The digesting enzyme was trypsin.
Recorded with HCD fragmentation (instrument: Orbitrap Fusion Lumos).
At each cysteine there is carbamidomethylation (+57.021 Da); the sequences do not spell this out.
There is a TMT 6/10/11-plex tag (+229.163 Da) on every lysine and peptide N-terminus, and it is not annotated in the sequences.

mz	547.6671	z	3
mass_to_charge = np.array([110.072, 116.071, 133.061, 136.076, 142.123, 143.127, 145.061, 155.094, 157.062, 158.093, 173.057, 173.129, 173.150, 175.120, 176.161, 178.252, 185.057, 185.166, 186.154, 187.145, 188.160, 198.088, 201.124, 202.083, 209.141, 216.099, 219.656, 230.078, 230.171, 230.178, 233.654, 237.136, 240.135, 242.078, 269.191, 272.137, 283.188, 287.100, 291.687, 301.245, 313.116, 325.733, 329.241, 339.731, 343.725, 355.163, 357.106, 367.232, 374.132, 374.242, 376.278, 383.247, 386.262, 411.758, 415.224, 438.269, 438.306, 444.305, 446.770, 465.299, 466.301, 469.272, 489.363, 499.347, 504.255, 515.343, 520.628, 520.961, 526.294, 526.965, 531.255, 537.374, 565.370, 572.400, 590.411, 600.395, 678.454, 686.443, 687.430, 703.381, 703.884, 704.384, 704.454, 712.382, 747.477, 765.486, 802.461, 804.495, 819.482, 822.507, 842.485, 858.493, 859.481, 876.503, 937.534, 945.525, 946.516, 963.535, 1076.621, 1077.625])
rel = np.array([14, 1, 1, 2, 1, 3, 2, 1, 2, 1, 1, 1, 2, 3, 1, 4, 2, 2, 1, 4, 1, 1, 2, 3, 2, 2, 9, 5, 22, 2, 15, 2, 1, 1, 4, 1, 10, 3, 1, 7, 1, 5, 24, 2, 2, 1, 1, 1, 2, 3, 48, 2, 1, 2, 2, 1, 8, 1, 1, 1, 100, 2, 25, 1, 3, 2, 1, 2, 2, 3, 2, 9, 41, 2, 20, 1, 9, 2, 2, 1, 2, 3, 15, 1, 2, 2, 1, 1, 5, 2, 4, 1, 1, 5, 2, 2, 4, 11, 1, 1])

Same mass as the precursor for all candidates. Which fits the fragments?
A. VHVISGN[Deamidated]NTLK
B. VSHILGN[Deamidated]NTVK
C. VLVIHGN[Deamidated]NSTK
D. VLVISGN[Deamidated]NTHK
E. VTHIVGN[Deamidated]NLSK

Choose A, VHVISGN[Deamidated]NTLK. Matched b and y ion counts: 22 for A, 2 for B, 3 for C, 2 for D and 2 for E.

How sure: 99%
Peaks accounted for:
110.072 immonium H
145.061 internal SG
173.057 internal GN[Deamidated]
173.129 internal IS-CO
198.088 internal NT-H2O
201.124 internal IS
202.083 internal N[Deamidated]N-CO
209.141 internal HV-CO
216.099 internal NT
230.078 internal N[Deamidated]N
230.171 whole tag
233.654 b2^2
237.136 internal HV
283.188 b3^2
287.100 internal GN[Deamidated]N
301.245 a1
329.241 b1
339.731 b4^2
343.725 y4-H2O^2
374.132 internal SGN[Deamidated]N
374.242 b5-H2O^2
376.278 y1
383.247 b5^2
411.758 b6^2
438.306 a2
466.301 b2
469.272 b7^2
489.363 y2
526.294 b8^2
537.374 a3
565.370 b3
572.400 y3-H2O
590.411 y3
678.454 b4
686.443 y4-H2O
687.430 y4-NH3
704.454 y4
747.477 b5-H2O
765.486 b5
802.461 y5-NH3
804.495 b6-H2O
819.482 y5
822.507 b6
858.493 y6-H2O
859.481 y6-NH3
876.503 y6
937.534 b7
945.525 y7-H2O
946.516 y7-NH3
963.535 y7
1076.621 y8
1077.625 y8 isotope